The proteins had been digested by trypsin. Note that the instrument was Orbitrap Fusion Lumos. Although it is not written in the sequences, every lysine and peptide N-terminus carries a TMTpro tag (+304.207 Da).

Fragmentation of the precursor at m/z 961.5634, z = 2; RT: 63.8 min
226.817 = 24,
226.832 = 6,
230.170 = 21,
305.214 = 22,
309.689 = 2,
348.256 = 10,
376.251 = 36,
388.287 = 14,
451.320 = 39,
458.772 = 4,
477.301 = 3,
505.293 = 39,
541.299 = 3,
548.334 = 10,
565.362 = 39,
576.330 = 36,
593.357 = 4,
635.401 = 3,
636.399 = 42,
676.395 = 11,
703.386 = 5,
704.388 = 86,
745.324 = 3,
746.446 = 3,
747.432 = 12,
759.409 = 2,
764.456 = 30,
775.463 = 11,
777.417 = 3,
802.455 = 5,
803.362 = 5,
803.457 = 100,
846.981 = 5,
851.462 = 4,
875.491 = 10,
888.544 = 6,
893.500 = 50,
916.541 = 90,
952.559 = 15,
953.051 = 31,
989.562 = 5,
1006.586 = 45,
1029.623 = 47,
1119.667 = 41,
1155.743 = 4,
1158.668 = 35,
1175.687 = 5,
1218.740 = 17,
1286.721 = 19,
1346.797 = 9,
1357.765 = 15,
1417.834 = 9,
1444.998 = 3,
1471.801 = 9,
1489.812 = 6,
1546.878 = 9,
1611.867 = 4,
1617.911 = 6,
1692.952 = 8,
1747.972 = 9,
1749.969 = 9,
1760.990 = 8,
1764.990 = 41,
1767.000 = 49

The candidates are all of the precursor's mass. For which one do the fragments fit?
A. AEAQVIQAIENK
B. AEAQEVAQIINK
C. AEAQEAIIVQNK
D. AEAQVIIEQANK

Choice D, AEAQVIIEQANK.

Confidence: near certain
What each peak is: 451.320 is y1 | 565.362 is y2 | 636.399 is y3 | 764.456 is y4 | 893.500 is y5 | 1006.586 is y6 | 1119.667 is y7 | 1218.740 is y8 | 1346.797 is y9 | 1417.834 is y10 | 1546.878 is y11 | 376.251 is b1 | 505.293 is b2 | 576.330 is b3 | 704.388 is b4 | 803.457 is b5 | 916.541 is b6 | 1029.623 is b7 | 1158.668 is b8 | 1286.721 is b9 | 1357.765 is b10 | 1471.801 is b11 | 746.446 is y4-H2O | 747.432 is y4-NH3 | 875.491 is y5-H2O | 989.562 is y6-NH3 | 348.256 is a1 | 477.301 is a2 | 548.334 is a3 | 676.395 is a4 | 775.463 is a5 | 888.544 is a6 | 952.559 is precursor-H2O++ | 953.051 is precursor-NH3++ | 305.214 is intact tag